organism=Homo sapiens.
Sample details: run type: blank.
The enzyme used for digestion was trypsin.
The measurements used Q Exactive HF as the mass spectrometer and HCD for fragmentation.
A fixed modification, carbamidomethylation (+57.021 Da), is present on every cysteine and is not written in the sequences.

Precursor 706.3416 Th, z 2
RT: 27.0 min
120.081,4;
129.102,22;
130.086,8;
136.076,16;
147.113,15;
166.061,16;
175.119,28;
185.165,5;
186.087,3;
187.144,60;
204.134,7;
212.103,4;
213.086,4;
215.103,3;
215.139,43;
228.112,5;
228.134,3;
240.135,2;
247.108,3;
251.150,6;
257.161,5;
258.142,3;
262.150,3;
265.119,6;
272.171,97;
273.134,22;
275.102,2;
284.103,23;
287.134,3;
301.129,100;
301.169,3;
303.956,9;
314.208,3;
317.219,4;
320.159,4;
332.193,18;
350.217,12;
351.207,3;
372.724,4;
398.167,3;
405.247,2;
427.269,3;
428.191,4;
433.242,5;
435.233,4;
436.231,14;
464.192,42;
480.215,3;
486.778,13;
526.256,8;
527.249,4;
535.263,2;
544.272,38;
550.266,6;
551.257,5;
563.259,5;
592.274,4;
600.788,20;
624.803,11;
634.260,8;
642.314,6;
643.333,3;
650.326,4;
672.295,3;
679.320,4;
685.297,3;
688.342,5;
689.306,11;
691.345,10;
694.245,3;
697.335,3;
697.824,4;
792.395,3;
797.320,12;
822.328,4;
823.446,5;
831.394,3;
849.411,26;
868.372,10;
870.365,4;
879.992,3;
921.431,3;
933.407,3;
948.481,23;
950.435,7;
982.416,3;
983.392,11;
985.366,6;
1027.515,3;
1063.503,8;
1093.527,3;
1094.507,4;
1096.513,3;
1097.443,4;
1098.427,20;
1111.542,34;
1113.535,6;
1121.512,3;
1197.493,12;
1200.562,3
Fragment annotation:
147.113 → y1 +K
332.193 → y3 +GQ
544.272 → y5 +PD
691.345 → y6 +F
792.395 → y7 +T
849.411 → y8 +G
948.481 → y9 +V
1111.542 → y10 +Y
624.803 → y11²⁺ +H
301.129 → b2 +YH
464.192 → b3 +Y
563.259 → b4 +V
129.102 → y1-H2O
130.086 → y1-NH3
257.161 → y2-H2O
258.142 → y2-NH3
527.249 → y5-NH3
831.394 → y8-H2O
1093.527 → y10-H2O
1094.507 → y10-NH3
273.134 → a2
535.263 → a4
697.335 → parent-H2O²⁺
697.824 → parent-NH3²⁺
320.159 → int. YVG
398.167 → int. PDGQ
120.081 → F immonium
136.076 → Y immonium
Match: YHYVGTFPDGQK
ID confidence: secure
PTMs: none
Chemical formula: C66H90N16O19
Error: +8.4 ppm
Explained intensity: 41%
Cleavages seen: 9 of 11
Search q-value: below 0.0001
Source protein: Peptidyl-prolyl cis-trans isomerase FKBP9 (FKBP9, O95302)
Residues: 59-70
Taxon: Homo sapiens
Residues the ladder does not order: P8-D9, G10-Q11